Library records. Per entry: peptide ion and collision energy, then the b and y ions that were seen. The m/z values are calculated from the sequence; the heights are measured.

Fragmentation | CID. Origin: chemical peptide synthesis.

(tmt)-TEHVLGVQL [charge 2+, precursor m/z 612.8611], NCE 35
260.160 8 y2
348.698 8 b4^2+
359.229 1 y3
405.240 9 b5^2+
416.250 2 y4
433.750 44 b6^2+
460.260 3 b2
483.285 31 b7^2+
529.334 7 y5
547.314 100 b8^2+
597.319 9 b3
628.403 1 y6
696.388 20 b4
809.472 22 b5
866.493 7 b6
965.562 37 b7

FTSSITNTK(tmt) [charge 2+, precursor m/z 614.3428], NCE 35
249.123 16 b2
336.155 1 b3
376.276 46 y1
403.253 1 y5^2+
423.187 4 b4
446.769 3 y6^2+
477.323 30 y2
490.285 16 y7^2+
536.271 20 b5
540.809 4 y8^2+
591.366 41 y3
637.319 5 b6
692.414 100 y4
751.362 5 b7
805.498 11 y5
852.410 28 b8
892.530 8 y6
979.562 7 y7

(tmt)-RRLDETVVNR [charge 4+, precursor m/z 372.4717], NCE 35
175.119 3 y1
181.462 1 b2^3+
194.619 2 y3^2+
257.499 100 b4^3+
271.690 3 b2^2+
289.162 10 y2
300.514 16 b5^3+
328.232 8 b3^2+
334.196 16 b6^3+
385.745 5 b4^2+
386.271 2 b1
388.230 22 y3
400.242 3 b8^3+
438.256 2 b9^3+
450.267 2 b5^2+
487.299 5 y4
500.790 6 b6^2+
542.372 2 b2
550.325 8 b7^2+
551.304 5 y9^2+
588.346 4 y5
599.859 1 b8^2+
717.389 9 y6

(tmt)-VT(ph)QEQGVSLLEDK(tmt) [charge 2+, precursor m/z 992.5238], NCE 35
329.239 6 b1
376.276 43 y1
491.303 12 y2
510.253 7 b2
516.811 1 y7^2+
545.321 3 y8^2+
609.351 2 y9^2+
620.345 13 y3
638.311 4 b3
733.429 13 y4
737.901 3 y11^2+
767.354 12 b4
828.408 4 y12^2+
846.513 16 y5
895.412 18 b5
933.545 44 y6
952.434 100 b6
1032.614 6 y7
1051.502 16 b7
1089.635 26 y8
1138.534 2 b8
1217.694 16 y9
1251.618 1 b9
1346.736 18 y10
1364.702 5 b10
1474.795 29 y11
1493.745 6 b11
1608.772 18 b12
1655.809 2 y12

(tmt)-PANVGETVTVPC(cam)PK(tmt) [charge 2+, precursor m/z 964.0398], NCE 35
376.276 5 y1
398.260 2 b2
473.328 33 y2
512.303 11 b3
611.371 9 b4
633.359 3 y3
668.393 3 b5
730.412 100 y4
797.435 12 b6
829.480 9 y5
898.483 10 b7
930.528 12 y6
997.552 15 b8
1029.596 4 y7
1098.599 18 b9
1130.644 7 y8
1197.668 26 b10
1259.687 1 y9
1316.708 9 y10
1415.777 2 y11
1454.751 6 b12
1529.819 1 y12

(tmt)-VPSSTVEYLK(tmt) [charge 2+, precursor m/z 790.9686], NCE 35
329.239 46 b1
376.276 18 y1
489.360 10 y2
513.323 2 b3
600.355 2 b4
626.853 7 y9^2+
652.423 15 y3
701.403 4 b5
781.466 15 y4
800.472 2 b6
880.534 5 y5
929.514 11 b7
981.582 3 y6
1068.614 2 y7
1092.578 6 b8
1155.646 1 y8
1205.661 9 b9
1252.699 100 y9

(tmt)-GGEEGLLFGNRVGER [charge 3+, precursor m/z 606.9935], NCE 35
175.119 7 y1
230.629 4 y4^2+
287.192 2 b1
308.680 2 y5^2+
344.213 4 b2
361.183 8 y3
394.212 3 y7^2+
460.251 15 y4
467.746 7 y8^2+
473.256 23 b3
524.288 5 y9^2+
580.830 6 y10^2+
602.298 5 b4
609.341 4 y11^2+
659.320 33 b5
673.862 28 y12^2+
680.365 24 b11^2+
729.899 6 b12^2+
730.395 4 y6
738.384 3 y13^2+
758.409 19 b13^2+
766.894 6 y14^2+
772.404 51 b6
787.417 3 y7
822.931 100 b14^2+
885.488 28 b7
934.485 2 y8
1032.556 5 b8
1203.621 1 b10

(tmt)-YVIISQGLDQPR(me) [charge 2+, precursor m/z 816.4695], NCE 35
286.187 5 y2
393.234 38 b1
414.246 63 y3
492.302 49 b2
529.273 4 y4
605.386 59 b3
642.357 2 y5
699.378 18 y6
718.470 53 b4
805.502 12 b5
827.437 3 y7
914.469 57 y8
933.561 12 b6
990.582 10 b7
1027.553 45 y9
1103.666 11 b8
1140.637 47 y10
1218.693 100 b9
1239.706 32 y11
1346.752 18 b10
1443.804 2 b11

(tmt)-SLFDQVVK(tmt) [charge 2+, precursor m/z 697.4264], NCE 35
317.202 24 b1
376.276 66 y1
430.286 29 b2
475.344 62 y2
539.329 2 y7^2+
574.413 25 y3
577.355 28 b3
692.382 100 b4
702.471 36 y4
817.498 29 y5
820.440 32 b5
919.509 39 b6
964.567 32 y6
1018.577 40 b7
1077.651 17 y7

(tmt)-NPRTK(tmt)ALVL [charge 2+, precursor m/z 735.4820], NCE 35
344.254 10 y3
528.340 8 b5^2+
563.858 37 b6^2+
597.367 5 b3
620.401 45 b7^2+
669.935 100 b8^2+
698.415 1 b4
772.549 2 y5
873.597 4 y6
1126.710 11 b6
1239.794 1 b7

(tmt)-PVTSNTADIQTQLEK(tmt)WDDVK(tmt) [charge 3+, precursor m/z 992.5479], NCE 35
376.276 10 y1
426.291 7 b2
475.344 42 y2
527.339 6 b3
590.371 25 y3
614.371 4 b4
624.871 8 y6^2+
689.393 5 y7^2+
705.398 9 y4
728.414 8 b5
745.935 6 y8^2+
809.964 3 y9^2+
829.462 6 b6
860.488 11 y10^2+
891.477 14 y5
900.499 8 b7
924.517 6 y11^2+
981.059 10 y12^2+
1015.526 41 b8
1038.573 6 y13^2+
1043.083 24 b15^2+
1074.091 7 y14^2+
1124.615 6 y15^2+
1128.610 12 b9
1136.123 9 b16^2+
1181.636 6 y16^2+
1193.636 55 b17^2+
1225.152 13 y17^2+
1248.735 7 y6
1251.150 100 b18^2+
1256.668 7 b10
1275.676 18 y18^2+
1300.684 15 b19^2+
1325.210 4 y19^2+
1357.716 3 b11
1377.778 6 y7
1485.775 4 b12
1490.862 4 y8
1598.859 2 b13
1618.921 1 y9
1719.968 2 y10
1727.901 5 b14
1848.027 1 y11
1961.111 2 y12

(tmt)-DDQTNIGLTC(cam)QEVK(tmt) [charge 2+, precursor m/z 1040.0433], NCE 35
345.197 10 b1
376.276 29 y1
460.224 57 b2
475.344 21 y2
588.283 12 b3
604.387 10 y3
689.330 12 b4
695.882 2 y10^2+
732.445 11 y4
803.373 55 b5
810.435 4 y12^2+
867.948 2 y13^2+
892.476 27 y5
916.457 66 b6
973.479 34 b7
993.524 45 y6
1086.563 27 b8
1106.608 17 y7
1163.629 100 y8
1187.611 10 b9
1276.713 22 y9
1347.641 5 b10
1390.756 15 y10
1475.700 6 b11
1491.804 8 y11
1604.742 16 b12
1619.862 22 y12
1703.811 18 b13
1734.889 10 y13

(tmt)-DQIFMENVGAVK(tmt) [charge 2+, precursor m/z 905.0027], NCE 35
345.197 43 b1
376.276 73 y1
473.256 71 b2
475.344 37 y2
546.381 19 y3
586.340 71 b3
603.403 100 y4
702.471 39 y5
732.908 4 y11^2+
733.408 80 b4
816.514 70 y6
864.449 56 b5
945.557 47 y7
993.491 70 b6
1076.597 62 y8
1107.534 70 b7
1206.603 78 b8
1223.666 99 y9
1263.624 27 b9
1334.661 42 b10
1336.750 27 y10
1433.730 45 b11
1464.808 24 y11